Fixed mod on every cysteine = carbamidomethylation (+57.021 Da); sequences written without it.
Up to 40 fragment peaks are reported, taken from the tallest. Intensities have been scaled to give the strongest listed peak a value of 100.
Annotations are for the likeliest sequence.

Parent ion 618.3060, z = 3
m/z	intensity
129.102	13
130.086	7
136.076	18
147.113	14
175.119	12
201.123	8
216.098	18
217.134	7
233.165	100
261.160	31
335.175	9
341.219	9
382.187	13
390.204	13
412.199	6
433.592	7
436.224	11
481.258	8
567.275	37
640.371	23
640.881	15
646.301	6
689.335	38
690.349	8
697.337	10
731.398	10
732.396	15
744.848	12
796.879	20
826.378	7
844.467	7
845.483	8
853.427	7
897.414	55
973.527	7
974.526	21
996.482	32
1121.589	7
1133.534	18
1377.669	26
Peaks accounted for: 233.17: a2, 897.41: y8, 689.34: y12++, 567.28: y10++, 996.48: y9, 261.16: b2, 1377.67: y12, 796.88: y14++, 216.10: int(SQ), 1133.53: y10, 147.11: y1, 129.10: y1-H2O, 382.19: int(PFH), 744.85: y13-NH3++, 436.22: y4, 697.34: y6, 335.18: y3, 201.12: int(LS), 481.26: int(PFHV), 826.38: y7, 130.09: y1-NH3, 853.43: y15++
Candidate: FLSQPFHVAENFTGMK, 0.99
Modified residues: none
Share of listed intensity explained: 71%
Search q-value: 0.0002
Protein match: ATP synthase subunit beta (atpD, B0MJ77)
Protein positions: 401-416
Precursor neutral mass: 1851.896 Da
Residues the ladder does not order: S3-Q4, P5-F6, N11-F12, G14-M15

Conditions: The study's record names Anaerostipes caccae and Pseudoramibacter alactolyticus. Sample details: material: cells; time: mid-exponential phase. Digestion enzyme: trypsin. Instrument: Q Exactive, HCD.